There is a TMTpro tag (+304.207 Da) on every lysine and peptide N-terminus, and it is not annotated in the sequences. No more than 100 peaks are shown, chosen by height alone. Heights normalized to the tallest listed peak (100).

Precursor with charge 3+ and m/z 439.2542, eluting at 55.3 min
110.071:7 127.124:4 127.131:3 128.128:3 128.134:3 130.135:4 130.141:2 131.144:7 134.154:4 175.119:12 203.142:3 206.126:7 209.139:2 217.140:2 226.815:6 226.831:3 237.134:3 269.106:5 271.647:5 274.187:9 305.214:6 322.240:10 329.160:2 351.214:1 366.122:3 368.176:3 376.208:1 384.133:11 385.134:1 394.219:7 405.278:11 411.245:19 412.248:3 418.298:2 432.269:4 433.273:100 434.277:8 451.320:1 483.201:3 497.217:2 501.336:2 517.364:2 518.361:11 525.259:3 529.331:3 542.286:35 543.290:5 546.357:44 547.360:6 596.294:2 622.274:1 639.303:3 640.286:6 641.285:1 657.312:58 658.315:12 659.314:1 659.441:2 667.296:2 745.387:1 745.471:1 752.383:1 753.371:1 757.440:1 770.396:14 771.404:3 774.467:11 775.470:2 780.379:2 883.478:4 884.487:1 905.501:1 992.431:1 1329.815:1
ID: QLIDMHVR (confidence 99%)
Modifications: only the fixed ones
Calculated monoisotopic mass: 1314.7403 Da
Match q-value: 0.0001
Precursor neutral mass: 1314.741 Da
Explained peaks:
b1 433.273
y5 657.312
b2 546.357
y4 542.286
y3 411.245
y6 770.396
y1 175.119
y5 isotope 658.315
int(DMH) 384.133
a1 405.278
b4 774.467
a2 518.361
y2 274.187
b1 isotope 434.277
y3^2+ 206.126
H immonium 110.071
reporter ion 131.144
y3-NH3 394.219
b2 isotope 547.360
y5-NH3 640.286
tag ion 305.214
int(MH) 269.106
y4 isotope 543.290
y4^2+ 271.647
reporter ion 134.154
reporter ion 130.135
reporter ion 127.124
y7 883.478
b2-NH3 529.331
int(HV) 237.134
y4-NH3 525.259
reporter ion 128.134
reporter ion 127.131
y6 isotope 771.404
reporter ion 128.128
y5-H2O 639.303
int(DMHV) 483.201
int(MHV) 368.176
y3 isotope 412.248
y5^2+ 329.160
reporter ion 130.141
b4 isotope 775.470
b3 659.441
int(HV-CO) 209.139
int(IDMH) 497.217
int(DMH) isotope 385.134
y5-NH3 isotope 641.285
y6-NH3 753.371
y7 isotope 884.487
y6-H2O 752.383
b4-NH3 757.440
y5 2nd isotope 659.314
b5 905.501

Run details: The proteins had been digested by trypsin. The experiment used Orbitrap Fusion Lumos as its mass spectrometer.